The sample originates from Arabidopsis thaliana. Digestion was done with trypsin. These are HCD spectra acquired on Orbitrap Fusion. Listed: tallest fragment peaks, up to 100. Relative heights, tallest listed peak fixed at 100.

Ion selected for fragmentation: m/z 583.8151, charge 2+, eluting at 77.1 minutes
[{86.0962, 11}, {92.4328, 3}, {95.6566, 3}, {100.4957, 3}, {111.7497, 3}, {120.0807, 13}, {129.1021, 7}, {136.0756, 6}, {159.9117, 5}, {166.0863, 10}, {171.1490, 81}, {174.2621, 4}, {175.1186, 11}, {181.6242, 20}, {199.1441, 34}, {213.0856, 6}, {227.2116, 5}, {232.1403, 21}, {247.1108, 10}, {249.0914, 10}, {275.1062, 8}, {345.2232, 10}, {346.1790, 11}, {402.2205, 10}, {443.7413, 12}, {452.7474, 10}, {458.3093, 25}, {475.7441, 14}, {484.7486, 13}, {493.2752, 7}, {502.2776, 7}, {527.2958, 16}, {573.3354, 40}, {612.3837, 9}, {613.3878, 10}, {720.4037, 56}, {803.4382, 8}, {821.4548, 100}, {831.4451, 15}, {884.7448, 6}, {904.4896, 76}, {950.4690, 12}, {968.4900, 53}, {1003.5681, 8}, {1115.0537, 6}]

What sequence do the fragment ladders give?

Neutral precursor mass: 1165.616 Da, from m/z 583.8151 at charge 2+.

The y series is read from the C-terminus and starts from water plus a proton (19.018):
y1 175.1186: +156.1008 = R
y2 232.1403: +57.0217 = G
y3 345.2232: +113.0829 = L/I
y4 458.3093: +113.0861 = L/I
y5 573.3354: +115.0261 = D
y6 720.4037: +147.0683 = F
y7 821.4548: +101.0511 = T
y8 968.4900: +147.0352 = M(+15.99)
From the last y ion up to MH+: 198.13 = possibly V + V

The b series is read from the N-terminus and starts from a proton (1.007):
b2 199.1441: +198.1368 = possibly V + V
b3 346.1790: +147.0349 = M(+15.99)

Together the steps give [198.1368 Da]M[Oxidation]TFDLLGR, with each open stretch written as its mass. Each L may be isoleucine.

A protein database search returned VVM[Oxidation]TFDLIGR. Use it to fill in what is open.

The gap of 198.1368 is VV, calculated 198.137.
The peptide's calculated mass is 1165.617 Da.

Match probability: 99%
Fragment assignments: 175.1186 y1, 232.1403 y2, 345.2232 y3, 458.3093 y4, 573.3354 y5, 720.4037 y6, 821.4548 y7, 968.4900 y8, 484.7486 y8²⁺, 199.1441 b2, 346.1790 b3, 803.4382 y7-H2O, 402.2205 y7-H2O²⁺, 904.4896 y8-CH4SO, 950.4690 y8-H2O, 452.7474 y8-CH4SO²⁺, 475.7441 y8-H2O²⁺, 171.1490 a2, 247.1108 int VM[Oxidation], 249.0914 int M[Oxidation]T, 86.0962 imm L/I, 120.0807 imm F